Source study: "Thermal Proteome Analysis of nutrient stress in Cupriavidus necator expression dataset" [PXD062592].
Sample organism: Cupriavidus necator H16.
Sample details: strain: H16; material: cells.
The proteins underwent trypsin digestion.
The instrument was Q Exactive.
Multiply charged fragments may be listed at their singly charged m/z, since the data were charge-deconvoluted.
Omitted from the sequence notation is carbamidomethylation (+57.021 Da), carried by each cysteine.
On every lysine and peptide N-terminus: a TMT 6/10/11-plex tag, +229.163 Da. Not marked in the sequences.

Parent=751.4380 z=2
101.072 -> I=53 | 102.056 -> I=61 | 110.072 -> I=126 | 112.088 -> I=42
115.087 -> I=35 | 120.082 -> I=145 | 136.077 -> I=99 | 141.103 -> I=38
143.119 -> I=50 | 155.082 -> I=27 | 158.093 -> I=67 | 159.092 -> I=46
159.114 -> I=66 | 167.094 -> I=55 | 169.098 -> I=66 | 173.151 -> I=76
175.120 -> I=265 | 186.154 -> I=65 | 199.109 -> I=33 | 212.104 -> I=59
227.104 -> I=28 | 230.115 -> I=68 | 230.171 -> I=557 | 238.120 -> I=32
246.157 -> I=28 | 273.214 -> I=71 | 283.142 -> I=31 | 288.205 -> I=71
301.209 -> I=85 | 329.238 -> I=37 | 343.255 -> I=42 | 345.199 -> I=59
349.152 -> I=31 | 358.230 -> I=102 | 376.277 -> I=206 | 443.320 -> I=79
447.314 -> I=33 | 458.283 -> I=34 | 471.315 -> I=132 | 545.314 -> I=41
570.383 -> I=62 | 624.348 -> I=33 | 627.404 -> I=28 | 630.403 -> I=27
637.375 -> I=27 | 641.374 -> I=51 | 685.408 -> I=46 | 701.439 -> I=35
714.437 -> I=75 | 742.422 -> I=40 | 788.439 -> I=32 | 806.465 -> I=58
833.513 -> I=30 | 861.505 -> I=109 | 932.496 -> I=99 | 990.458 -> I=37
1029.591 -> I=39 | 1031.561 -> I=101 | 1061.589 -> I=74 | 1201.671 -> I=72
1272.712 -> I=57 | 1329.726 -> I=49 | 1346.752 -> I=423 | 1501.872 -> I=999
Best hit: AGIVGSFPALNAR (prob. 0.99)
PTMs: only the fixed ones
Elemental formula: C65[13C]4H113N18[15N]O18
Mass error: -0.1 ppm
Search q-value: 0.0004
Observed mass: 1500.861 Da
Fragment assignments: 1501.872 (p) | 230.171 (tag ion) | 175.120 (y1) | 120.082 (imm(F)) | 471.315 (b3) | 861.505 (b7) | 358.230 (b2) | 1031.561 (y10) | 932.496 (y9) | 301.209 (b1) | 443.320 (a3) | 714.437 (b6) | 1201.671 (y12) | 273.214 (a1) | 158.093 (y1-17) | 570.383 (b4) | 641.374 (y6) | 112.088 (imm(R-17)) | 1029.591 (b9) | 624.348 (y6-17) | 788.439 (y7) | 833.513 (a7) | 246.157 (y2) | 627.404 (b5)